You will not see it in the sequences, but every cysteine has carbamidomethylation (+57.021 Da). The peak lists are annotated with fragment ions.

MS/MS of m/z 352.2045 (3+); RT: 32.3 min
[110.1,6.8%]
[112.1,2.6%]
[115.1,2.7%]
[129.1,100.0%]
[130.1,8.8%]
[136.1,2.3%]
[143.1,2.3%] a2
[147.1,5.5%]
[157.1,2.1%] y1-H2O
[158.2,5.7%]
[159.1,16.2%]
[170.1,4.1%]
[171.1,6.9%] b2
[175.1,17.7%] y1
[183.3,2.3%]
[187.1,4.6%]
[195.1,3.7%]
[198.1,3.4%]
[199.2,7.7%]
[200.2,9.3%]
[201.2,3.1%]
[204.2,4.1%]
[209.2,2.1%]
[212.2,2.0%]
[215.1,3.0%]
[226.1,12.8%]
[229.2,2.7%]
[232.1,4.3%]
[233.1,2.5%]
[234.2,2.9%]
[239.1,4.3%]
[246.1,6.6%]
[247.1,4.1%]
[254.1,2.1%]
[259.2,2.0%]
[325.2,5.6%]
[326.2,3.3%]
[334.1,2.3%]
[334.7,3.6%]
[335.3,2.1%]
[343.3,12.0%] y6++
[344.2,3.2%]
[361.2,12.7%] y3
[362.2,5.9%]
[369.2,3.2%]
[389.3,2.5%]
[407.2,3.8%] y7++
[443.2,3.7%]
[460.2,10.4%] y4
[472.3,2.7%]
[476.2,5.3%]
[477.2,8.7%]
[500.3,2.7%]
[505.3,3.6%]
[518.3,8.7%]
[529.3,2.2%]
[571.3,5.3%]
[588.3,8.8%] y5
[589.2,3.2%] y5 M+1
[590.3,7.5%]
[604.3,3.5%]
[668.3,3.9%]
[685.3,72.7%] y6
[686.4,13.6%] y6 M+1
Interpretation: IGAKPQVGER
Confidence in the match: 0.99
Modified residues: none; Calculated mass: 1053.5931 Da; Precursor error: -1.3 ppm; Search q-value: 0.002; Species: Salmonella phage; Precursor neutral mass: 1053.592 Da

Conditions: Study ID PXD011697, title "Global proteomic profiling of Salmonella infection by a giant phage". Origin (species): Salmonella phage SPN3US. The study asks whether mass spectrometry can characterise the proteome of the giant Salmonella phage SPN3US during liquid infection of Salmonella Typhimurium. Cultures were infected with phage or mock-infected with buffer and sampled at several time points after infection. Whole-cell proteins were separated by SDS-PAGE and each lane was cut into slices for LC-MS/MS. Conditions of this sample: material: cells; medium: M9CA medium with glucose. Proteins were proteolysed with trypsin. Instrument of acquisition: Orbitrap Fusion Lumos. MS2 resolution: low (0.5 m/z tolerance).